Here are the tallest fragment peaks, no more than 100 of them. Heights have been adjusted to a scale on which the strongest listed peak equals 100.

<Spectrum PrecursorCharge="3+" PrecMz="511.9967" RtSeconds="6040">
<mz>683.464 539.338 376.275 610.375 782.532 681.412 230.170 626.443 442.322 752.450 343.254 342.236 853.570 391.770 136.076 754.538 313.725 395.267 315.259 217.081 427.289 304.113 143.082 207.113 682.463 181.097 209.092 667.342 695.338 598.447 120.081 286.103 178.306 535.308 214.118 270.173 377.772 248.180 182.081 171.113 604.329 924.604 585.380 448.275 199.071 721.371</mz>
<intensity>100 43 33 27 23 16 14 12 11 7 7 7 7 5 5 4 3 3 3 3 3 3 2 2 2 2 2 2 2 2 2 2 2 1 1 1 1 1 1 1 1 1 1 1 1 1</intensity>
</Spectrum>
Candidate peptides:
#1 (tmt)-IVALGVAAAYK(tmt) | 99%
Elemental formula: C67[13C]8H126N14[15N]2O17 | Error: -0.9 ppm | Explained intensity: 86% | Bond coverage: 9 of 10 | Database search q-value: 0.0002 | Organism: Mus musculus | Neutral mass: 1532.968 Da | Stretches of unproven order: A3-L4
Annotation:
376.275 y1
539.338 y2
270.173 y2²⁺
610.375 y3
681.412 y4
752.450 y5
343.254 b1
442.322 b2
626.443 b4
683.464 b5
782.532 b6
853.570 b7
924.604 b8
315.259 a1
598.447 a4
754.538 a6
143.082 int(AA)
171.113 int(VA)
214.118 int(AAA)
136.076 Y immonium
230.170 intact tag

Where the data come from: Source organism: Mus musculus. Conditions of this sample: material: jejunal tissue. enzyme=trypsin. MS instrument: Orbitrap Fusion Lumos | fragmentation: HCD.